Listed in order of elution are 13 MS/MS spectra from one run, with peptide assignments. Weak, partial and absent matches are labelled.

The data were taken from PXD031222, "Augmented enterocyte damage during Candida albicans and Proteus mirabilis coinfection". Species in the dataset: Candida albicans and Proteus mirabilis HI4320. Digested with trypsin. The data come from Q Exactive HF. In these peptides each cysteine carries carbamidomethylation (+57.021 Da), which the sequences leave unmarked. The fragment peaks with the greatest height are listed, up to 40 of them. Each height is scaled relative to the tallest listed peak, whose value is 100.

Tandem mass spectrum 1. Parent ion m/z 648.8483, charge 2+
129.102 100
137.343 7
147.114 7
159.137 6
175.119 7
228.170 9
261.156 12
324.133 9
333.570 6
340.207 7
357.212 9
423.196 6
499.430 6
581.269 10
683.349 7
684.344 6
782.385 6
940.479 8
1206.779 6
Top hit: VKESAVGHEVNK [90%]
Calculated mass: 1295.6834 Da
Share of listed intensity explained: 68%
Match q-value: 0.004
Order not shown by the fragments: V1-K2, S4-V6, G7-V10
Matched peaks: y1-H2O at 129.102; y2 at 261.156; b3 at 357.212; b2 at 228.170; y9 at 940.479; y6 at 683.349; y1 at 147.114; internal VGHE at 423.196

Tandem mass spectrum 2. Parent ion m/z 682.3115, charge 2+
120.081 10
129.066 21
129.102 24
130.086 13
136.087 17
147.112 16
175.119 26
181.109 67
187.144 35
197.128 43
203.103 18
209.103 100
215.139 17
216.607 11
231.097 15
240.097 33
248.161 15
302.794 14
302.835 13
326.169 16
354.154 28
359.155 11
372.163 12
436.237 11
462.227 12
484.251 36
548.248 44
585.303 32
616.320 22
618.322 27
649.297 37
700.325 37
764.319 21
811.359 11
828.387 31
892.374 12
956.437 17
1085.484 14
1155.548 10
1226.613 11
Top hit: ITEQQDTPM[Oxidation]ER [99%]
Calculated mass: 1362.6085 Da
Share of listed intensity explained: 41%
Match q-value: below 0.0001
Order not shown by the fragments: I1-T2, E3-Q4, P8-E10
Matched peaks: y4 at 548.248; b2-H2O at 197.128; y5 at 649.297; y6-CH4SO at 700.325; y4-CH4SO at 484.251; a2 at 187.144; y7-CH4SO at 828.387; y1 at 175.119; y6 at 764.319; y8-CH4SO at 956.437; b2 at 215.139; b3-H2O at 326.169; y9-CH4SO at 1085.484; y7 at 892.374; internal TEQ at 359.155

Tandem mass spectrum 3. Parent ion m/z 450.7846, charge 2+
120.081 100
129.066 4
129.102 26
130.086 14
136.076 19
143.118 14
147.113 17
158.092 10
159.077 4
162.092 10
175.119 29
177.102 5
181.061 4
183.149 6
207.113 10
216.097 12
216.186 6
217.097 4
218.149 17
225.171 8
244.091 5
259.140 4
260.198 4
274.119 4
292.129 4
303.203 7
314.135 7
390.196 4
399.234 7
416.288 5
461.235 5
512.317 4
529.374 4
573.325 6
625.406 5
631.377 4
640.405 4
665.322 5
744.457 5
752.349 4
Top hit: RIEILTR [99%]
Calculated mass: 899.5553 Da
Share of listed intensity explained: 16%
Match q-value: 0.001
Order not shown by the fragments: none
Matched peaks: y1 at 175.119; y1-NH3 at 158.092; b3 at 399.234; y6 at 744.457; b5 at 625.406; y5 at 631.377; y2-NH3 at 259.140; b4 at 512.317
Looks chimeric with: FSGFAGDAK (2+, m/z 450.22): y1 at 147.113; y2 at 218.149; b3 at 292.129; y4 at 390.196; y5 at 461.235; y7 at 665.322

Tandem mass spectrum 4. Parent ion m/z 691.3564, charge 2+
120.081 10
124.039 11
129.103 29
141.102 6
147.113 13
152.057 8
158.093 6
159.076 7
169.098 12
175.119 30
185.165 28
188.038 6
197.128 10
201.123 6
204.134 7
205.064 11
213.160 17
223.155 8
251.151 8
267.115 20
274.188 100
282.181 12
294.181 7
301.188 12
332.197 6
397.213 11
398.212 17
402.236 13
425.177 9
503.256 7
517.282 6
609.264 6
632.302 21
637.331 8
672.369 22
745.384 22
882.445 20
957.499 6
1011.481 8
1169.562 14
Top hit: VLSAEHIENDVR [99%]
Calculated mass: 1380.6997 Da
Share of listed intensity explained: 57%
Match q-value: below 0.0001
Order not shown by the fragments: V1-L2, S3-A4, N9-D10
Matched peaks: y2 at 274.188; y1 at 175.119; a2 at 185.165; y6 at 745.384; y5 at 632.302; y7 at 882.445; b2 at 213.160; y10 at 1169.562; b3-H2O at 282.181; internal SAEH at 425.177; y8 at 1011.481; b6 at 637.331; internal HI at 251.151; internal HI-CO at 223.155; internal SA at 159.076; y4 at 503.256; internal LS at 201.123; y1-NH3 at 158.093

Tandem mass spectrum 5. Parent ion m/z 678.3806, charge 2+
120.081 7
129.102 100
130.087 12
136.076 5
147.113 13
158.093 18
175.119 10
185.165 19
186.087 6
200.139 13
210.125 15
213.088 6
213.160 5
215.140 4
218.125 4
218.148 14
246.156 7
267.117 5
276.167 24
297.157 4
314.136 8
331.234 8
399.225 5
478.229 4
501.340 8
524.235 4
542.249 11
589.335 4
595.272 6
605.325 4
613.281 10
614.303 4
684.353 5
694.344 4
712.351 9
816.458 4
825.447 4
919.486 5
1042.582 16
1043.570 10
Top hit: NAKPDTLDAVLAK [99%]
Calculated mass: 1354.7456 Da
Share of listed intensity explained: 59%
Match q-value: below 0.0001
Order not shown by the fragments: N1-A2, P4-D8, A9-V10
Matched peaks: y1-H2O at 129.102; a2 at 158.093; y10 at 1042.582; y2 at 218.148; y1 at 147.113; y2-H2O at 200.139; y1-NH3 at 130.087; internal PDTLD at 542.249; internal PDTLDA at 613.281; y3 at 331.234; internal PDT at 314.136; y5 at 501.340; b2 at 186.087; internal LDAV at 399.225; b3-NH3 at 297.157; b12^2+ at 605.325

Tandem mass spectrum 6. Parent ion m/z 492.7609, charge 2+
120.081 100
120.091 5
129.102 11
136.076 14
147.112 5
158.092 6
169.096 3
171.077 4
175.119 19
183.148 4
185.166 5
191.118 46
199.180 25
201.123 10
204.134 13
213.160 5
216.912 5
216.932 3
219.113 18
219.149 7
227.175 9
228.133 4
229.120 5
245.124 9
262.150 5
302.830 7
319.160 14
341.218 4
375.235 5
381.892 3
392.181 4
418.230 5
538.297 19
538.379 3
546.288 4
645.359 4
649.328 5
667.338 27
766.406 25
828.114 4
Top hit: AFVEYLSR [99%]
Calculated mass: 983.5076 Da
Share of listed intensity explained: 67%
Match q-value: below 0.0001
Order not shown by the fragments: A1-F2
Matched peaks: Imm-F at 120.081; a2 at 191.118; y5 at 667.338; y6 at 766.406; y4 at 538.297; y1 at 175.119; b2 at 219.113; Imm-Y at 136.076; internal LS at 201.123; y2-NH3 at 245.124; y1-NH3 at 158.092; internal VE at 229.120; y2 at 262.150; y5-H2O at 649.328; y3 at 375.235; internal VEY at 392.181

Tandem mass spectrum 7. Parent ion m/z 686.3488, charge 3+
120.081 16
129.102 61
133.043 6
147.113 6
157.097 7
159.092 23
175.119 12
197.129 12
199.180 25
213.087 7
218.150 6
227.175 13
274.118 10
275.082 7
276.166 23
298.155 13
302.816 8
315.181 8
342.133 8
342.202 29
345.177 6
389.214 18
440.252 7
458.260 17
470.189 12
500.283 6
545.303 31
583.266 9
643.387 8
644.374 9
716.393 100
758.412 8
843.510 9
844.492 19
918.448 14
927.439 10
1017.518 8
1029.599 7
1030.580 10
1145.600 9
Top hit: DTKIPDEQIVCNVGVGNAK [99%]
Calculated mass: 2056.0259 Da
Share of listed intensity explained: 36%
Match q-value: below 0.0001
Order not shown by the fragments: D1-K3, P5-Q8, G14-V15, G16-N17
Matched peaks: y1-H2O at 129.102; y6 at 545.303; y4 at 389.214; b4 at 458.260; y9 at 918.448; internal PDEQ at 470.189; b8 at 927.439; y7 at 644.374; y10 at 1017.518; y8 at 758.412; b4-H2O at 440.252; b3 at 345.177; y2 at 218.150; y1 at 147.113; Imm-C(cam) at 133.043
Looks chimeric with: LLDWKPTIETR (2+, m/z 686.39): y1 at 175.119; b2 at 227.175; y2 at 276.166; b3 at 342.202; y6 at 716.393; y7 at 844.492; y9 at 1145.600

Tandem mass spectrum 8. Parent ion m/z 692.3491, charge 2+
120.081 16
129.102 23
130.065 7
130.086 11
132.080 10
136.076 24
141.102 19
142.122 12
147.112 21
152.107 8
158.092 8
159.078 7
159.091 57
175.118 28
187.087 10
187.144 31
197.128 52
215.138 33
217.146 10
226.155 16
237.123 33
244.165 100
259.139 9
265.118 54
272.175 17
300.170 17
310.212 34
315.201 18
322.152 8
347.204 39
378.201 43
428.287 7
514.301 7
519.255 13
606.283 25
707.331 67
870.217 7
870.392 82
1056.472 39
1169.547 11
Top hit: LTLWYTSGDATR [99%]
Calculated mass: 1382.6830 Da
Share of listed intensity explained: 66%
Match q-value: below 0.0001
Order not shown by the fragments: L1-T2, G8-D9, A10-T11
Matched peaks: y8 at 870.392; y7 at 707.331; Imm-W at 159.091; internal YT at 265.118; b2-H2O at 197.128; y9 at 1056.472; y3 at 347.204; b3-H2O at 310.212; b2 at 215.138; internal YT-CO at 237.123; a2 at 187.144; y1 at 175.118; y6 at 606.283; Imm-Y at 136.076; internal LW at 300.170; internal LW-CO at 272.175; y5 at 519.255; y10 at 1169.547; y2-NH3 at 259.139; y1-NH3 at 158.092; b4 at 514.301

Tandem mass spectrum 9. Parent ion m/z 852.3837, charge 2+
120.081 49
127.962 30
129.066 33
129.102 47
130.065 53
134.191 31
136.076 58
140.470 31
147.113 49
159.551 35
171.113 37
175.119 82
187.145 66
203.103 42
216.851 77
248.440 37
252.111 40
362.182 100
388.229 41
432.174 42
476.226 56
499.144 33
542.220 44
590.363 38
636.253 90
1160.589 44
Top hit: [Gln->pyro-Glu]-QIHNCWLLNHAGEE [90%]
Calculated mass: 1702.7522 Da
Share of listed intensity explained: 23%
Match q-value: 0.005
Order not shown by the fragments: Q1-H3, W6-N9, H10-E14
Matched peaks: b3 at 362.182; b5 at 636.253; b4 at 476.226; y5 at 542.220

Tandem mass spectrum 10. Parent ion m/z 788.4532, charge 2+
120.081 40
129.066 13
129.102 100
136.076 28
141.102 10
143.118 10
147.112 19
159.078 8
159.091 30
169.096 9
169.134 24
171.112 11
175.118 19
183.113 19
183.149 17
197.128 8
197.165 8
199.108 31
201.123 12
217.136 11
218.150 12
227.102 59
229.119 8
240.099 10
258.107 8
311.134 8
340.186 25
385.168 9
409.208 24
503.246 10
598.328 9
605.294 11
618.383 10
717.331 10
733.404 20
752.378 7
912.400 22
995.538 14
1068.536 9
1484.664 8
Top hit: KIPELYVDLSSIAK [90%]
Calculated mass: 1574.8920 Da
Share of listed intensity explained: 30%
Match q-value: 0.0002
Order not shown by the fragments: K1-L5, Y6-V7, L9-I12
Matched peaks: y1-H2O at 129.102; Imm-Y at 136.076; y7 at 733.404; y1 at 147.112; y9 at 995.538; y2 at 218.150; y2-NH3 at 201.123; y6 at 618.383

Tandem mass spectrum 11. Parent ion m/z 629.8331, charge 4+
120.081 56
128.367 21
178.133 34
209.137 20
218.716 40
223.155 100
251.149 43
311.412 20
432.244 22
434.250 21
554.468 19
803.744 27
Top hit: HIISINDLNRDDLESVLHVADK [60%]
Matched peaks: a2 at 223.155; b2 at 251.149; y4 at 432.244

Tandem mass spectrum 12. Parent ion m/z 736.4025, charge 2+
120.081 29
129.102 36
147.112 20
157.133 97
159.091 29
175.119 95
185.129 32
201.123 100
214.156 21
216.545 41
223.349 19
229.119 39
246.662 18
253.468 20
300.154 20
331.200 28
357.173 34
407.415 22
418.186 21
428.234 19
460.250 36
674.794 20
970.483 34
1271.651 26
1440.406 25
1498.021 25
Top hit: DIQLWQIMLSPK [90%]
Calculated mass: 1470.7905 Da
Share of listed intensity explained: 32%
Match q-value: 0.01
Order not shown by the fragments: D1-I2, L4-L9, S10-P11
Matched peaks: a2 at 201.123; b2 at 229.119; y1-H2O at 129.102; b3 at 357.173; Imm-W at 159.091; y3 at 331.200; y1 at 147.112

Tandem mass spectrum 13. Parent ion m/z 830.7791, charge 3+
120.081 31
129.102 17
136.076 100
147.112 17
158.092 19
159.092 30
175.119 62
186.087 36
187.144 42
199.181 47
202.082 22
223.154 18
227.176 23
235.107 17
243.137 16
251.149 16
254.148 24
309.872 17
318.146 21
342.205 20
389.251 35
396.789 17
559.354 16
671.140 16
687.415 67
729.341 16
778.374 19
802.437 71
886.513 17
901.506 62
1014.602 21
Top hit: LLDWGAAETLAYATLVDQGITIR [90%]
Calculated mass: 2489.3166 Da
Share of listed intensity explained: 66%
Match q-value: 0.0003
Order not shown by the fragments: W4-T14, G19-I20, T21-I22
Matched peaks: Imm-Y at 136.076; y7 at 802.437; y6 at 687.415; y1 at 175.119; y8 at 901.506; a2 at 199.181; internal QG at 186.087; y3 at 389.251; Imm-W at 159.092; b2 at 227.176; y9 at 1014.602; b3 at 342.205; y1-NH3 at 158.092; internal AY at 235.107; y5 at 559.354